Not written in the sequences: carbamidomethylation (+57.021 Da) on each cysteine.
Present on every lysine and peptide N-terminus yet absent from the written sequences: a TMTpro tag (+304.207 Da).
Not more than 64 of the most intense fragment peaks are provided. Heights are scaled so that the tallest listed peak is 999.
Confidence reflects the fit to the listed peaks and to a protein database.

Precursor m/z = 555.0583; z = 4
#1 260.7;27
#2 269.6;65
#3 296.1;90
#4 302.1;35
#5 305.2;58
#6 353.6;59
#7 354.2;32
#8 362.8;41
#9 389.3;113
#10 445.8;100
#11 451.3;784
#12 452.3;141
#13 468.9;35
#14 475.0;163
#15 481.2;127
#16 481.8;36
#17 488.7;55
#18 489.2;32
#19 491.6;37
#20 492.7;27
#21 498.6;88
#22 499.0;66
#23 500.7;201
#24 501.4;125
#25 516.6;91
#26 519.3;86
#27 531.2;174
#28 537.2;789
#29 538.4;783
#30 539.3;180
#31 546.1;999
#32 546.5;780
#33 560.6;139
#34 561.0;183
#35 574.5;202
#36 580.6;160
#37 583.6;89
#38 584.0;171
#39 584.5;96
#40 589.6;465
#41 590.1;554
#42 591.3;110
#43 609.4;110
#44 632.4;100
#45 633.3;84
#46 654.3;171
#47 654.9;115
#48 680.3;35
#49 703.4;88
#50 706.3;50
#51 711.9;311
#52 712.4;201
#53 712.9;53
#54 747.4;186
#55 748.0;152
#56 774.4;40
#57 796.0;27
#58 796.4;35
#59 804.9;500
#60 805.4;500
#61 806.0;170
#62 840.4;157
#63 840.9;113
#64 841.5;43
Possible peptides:
1. VDGGPNRPPLDADASK - 99%
Modifications: only the fixed ones | Formula: C83[13C]14H159N23[15N]4O31 | Share of listed intensity explained: 25% | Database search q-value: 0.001 | Source protein: Putative peptidase (KY5_7738, A0A291QML6) | Neutral mass: 2216.204 Da
Marked peaks: 451.3: y1, 305.2: y3^2+, 362.8: y4^2+, 561.0: y8^2+, 519.3: b2, 500.7: b7^2+, 654.3: b10^2+, 711.9: b11^2+, 747.4: b12^2+, 804.9: b13^2+, 840.4: b14^2+, 706.3: y4-H2O, 609.4: y3 or y9^2+, 452.3: y1 iso1

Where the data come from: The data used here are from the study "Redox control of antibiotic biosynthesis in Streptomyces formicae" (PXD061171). The sample is from Streptomyces formicae. The peptides come from proteins digested with trypsin. Tandem mass spectra were obtained on Orbitrap Eclipse by means of CID fragmentation. MS2 resolution: low (0.5 m/z tolerance).